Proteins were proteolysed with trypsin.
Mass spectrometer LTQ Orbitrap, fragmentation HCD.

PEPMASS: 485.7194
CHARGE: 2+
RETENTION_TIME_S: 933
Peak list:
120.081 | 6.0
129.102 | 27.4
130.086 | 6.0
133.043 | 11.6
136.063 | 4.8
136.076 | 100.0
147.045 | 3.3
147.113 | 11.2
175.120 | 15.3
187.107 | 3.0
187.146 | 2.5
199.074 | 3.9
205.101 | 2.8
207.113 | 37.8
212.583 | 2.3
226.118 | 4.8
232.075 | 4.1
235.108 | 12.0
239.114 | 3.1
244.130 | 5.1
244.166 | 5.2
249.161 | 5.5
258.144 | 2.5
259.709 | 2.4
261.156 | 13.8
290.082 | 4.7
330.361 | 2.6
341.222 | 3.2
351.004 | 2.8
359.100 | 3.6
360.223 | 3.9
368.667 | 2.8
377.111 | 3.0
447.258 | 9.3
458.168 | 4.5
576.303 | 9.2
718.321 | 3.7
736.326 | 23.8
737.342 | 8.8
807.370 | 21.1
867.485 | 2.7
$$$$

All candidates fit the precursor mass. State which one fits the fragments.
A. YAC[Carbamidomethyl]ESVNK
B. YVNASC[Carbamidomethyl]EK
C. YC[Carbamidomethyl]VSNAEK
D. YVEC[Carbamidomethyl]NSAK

Answer: A
Matched b and y ion counts: 9 for A, 2 for B, 2 for C and 2 for D.

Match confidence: very high, 99%
Fragment matches: [(129.102, "y1-H2O"), (130.086, "y1-NH3"), (133.043, "Imm-C(cam)"), (136.076, "Imm-Y"), (147.113, "y1"), (187.107, "int(SV)"), (207.113, "a2"), (232.075, "int(AC[Carbamidomethyl])"), (235.108, "b2"), (244.130, "y2-NH3"), (261.156, "y2"), (290.082, "int(C[Carbamidomethyl]E)"), (359.100, "int(C[Carbamidomethyl]ES-H2O)"), (360.223, "y3"), (368.667, "y6++"), (377.111, "int(C[Carbamidomethyl]ES)"), (447.258, "y4"), (576.303, "y5"), (718.321, "y6-H2O"), (736.326, "y6"), (807.370, "y7")]